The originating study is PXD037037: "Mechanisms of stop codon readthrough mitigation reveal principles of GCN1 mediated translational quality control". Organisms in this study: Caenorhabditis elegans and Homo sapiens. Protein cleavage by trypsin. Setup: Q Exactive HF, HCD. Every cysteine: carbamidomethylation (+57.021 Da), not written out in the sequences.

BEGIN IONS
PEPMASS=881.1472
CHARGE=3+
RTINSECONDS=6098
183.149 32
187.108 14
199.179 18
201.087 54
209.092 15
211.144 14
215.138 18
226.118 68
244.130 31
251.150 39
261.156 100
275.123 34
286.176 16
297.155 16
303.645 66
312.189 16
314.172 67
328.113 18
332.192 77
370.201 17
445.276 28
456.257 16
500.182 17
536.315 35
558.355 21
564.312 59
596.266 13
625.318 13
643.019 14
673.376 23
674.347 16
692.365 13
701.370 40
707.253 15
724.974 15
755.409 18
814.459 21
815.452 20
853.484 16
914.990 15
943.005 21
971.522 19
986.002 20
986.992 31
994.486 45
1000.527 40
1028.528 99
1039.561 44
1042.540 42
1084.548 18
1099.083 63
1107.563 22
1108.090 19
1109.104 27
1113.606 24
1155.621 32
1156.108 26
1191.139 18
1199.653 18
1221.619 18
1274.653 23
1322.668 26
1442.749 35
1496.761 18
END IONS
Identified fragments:
261.156	y2
332.192	y3
445.276	y4
558.355	y5
536.315	y9^2
1199.653	y10
1039.561	y18^2
1108.090	y19^2
201.087	b2
314.172	b3
564.312	b5
701.370	b6
814.459	b7
1000.527	b9
1113.606	b10
1442.749	b13
986.002	b17^2
1042.540	b18^2
1099.083	b19^2
1155.621	b20^2
1191.139	b21^2
244.130	y2-17
1156.108	y20-17^2
286.176	a3
673.376	a6
215.138	int LT
251.150	int IH
275.123	int HH
Match: AEIIHHLADLLTDQRDEILLANK [0.99]
PTMs: none
Formula: C116H193N33O37
Calculated monoisotopic mass: 2640.4235 Da
Error: -1.4 ppm
Bond coverage: 15 of 22
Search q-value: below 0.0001
Measured neutral mass: 2640.420 Da